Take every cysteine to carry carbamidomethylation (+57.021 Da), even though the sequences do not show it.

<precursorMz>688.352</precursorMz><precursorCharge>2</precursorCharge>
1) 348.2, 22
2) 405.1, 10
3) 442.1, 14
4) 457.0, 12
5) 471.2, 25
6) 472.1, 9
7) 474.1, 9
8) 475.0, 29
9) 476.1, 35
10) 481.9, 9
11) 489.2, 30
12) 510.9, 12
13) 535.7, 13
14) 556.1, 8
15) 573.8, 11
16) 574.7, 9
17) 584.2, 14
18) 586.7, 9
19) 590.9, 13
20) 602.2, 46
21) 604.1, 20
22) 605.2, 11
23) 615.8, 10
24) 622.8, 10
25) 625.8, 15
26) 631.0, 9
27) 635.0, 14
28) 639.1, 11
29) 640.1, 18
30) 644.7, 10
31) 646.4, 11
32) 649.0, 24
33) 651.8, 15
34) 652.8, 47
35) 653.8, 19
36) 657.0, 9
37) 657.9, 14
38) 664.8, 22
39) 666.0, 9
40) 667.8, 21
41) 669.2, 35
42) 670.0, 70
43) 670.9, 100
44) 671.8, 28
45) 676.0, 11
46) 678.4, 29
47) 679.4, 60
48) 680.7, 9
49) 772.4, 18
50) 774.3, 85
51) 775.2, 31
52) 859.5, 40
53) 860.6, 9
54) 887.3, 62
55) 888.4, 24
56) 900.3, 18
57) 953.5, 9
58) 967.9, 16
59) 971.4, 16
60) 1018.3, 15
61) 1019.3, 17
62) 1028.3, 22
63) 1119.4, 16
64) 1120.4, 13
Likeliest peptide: AGQTMIGLQAGSNK 99%
Mods: none
Neutral mass: 1374.689 Da
Matched peaks:
1) 348.2, 22 [y3+]
2) 405.1, 10 [y4+]
3) 442.1, 14 [?]
4) 457.0, 12 [?]
5) 471.2, 25 [b5-H2O+]
6) 472.1, 9 [?]
7) 474.1, 9 [?]
8) 475.0, 29 [?]
9) 476.1, 35 [y5+]
10) 481.9, 9 [?]
11) 489.2, 30 [b5+]
12) 510.9, 12 [?]
13) 535.7, 13 [?]
14) 556.1, 8 [?]
15) 573.8, 11 [?]
16) 574.7, 9 [?]
17) 584.2, 14 [b6-H2O+]
18) 586.7, 9 [?]
19) 590.9, 13 [?]
20) 602.2, 46 [b6+]
21) 604.1, 20 [y6+]
22) 605.2, 11 [y6+ M+1]
23) 615.8, 10 [?]
24) 622.8, 10 [?]
25) 625.8, 15 [?]
26) 631.0, 9 [?]
27) 635.0, 14 [?]
28) 639.1, 11 [?]
29) 640.1, 18 [?]
30) 644.7, 10 [?]
31) 646.4, 11 [?]
32) 649.0, 24 [?]
33) 651.8, 15 [?]
34) 652.8, 47 [y13++]
35) 653.8, 19 [?]
36) 657.0, 9 [?]
37) 657.9, 14 [?]
38) 664.8, 22 [?]
39) 666.0, 9 [?]
40) 667.8, 21 [?]
41) 669.2, 35 [?]
42) 670.0, 70 [?]
43) 670.9, 100 [?]
44) 671.8, 28 [?]
45) 676.0, 11 [?]
46) 678.4, 29 [?]
47) 679.4, 60 [parent-H2O++]
48) 680.7, 9 [?]
49) 772.4, 18 [b8+]
50) 774.3, 85 [y8+]
51) 775.2, 31 [y8+ M+1]
52) 859.5, 40 [?]
53) 860.6, 9 [?]
54) 887.3, 62 [y9+]
55) 888.4, 24 [y9+ M+1]
56) 900.3, 18 [b9+]
57) 953.5, 9 [b10-H2O+]
58) 967.9, 16 [?]
59) 971.4, 16 [b10+]
60) 1018.3, 15 [y10+]
61) 1019.3, 17 [?]
62) 1028.3, 22 [b11+]
63) 1119.4, 16 [y11+]
64) 1120.4, 13 [y11+ M+1]

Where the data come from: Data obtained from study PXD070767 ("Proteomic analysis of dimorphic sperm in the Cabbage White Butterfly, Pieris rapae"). The sample was prepared from Pieris rapae rapae. The study characterizes the sperm proteome of the Cabbage White butterfly, comparing fertilizing eupyrene sperm with anucleate apyrene sperm. Sperm morphs were separated by panning from wild-caught adult males, pooled three males per biological replicate (six per morph), and analyzed label-free with technical replicates. Experimental condition: health: wild-caught adult male. Protein cleavage by trypsin. The mass spectrometer used was Orbitrap Fusion Lumos, with CID as the fragmentation method. Low-resolution MS/MS; allow 0.5 m/z on fragment masses.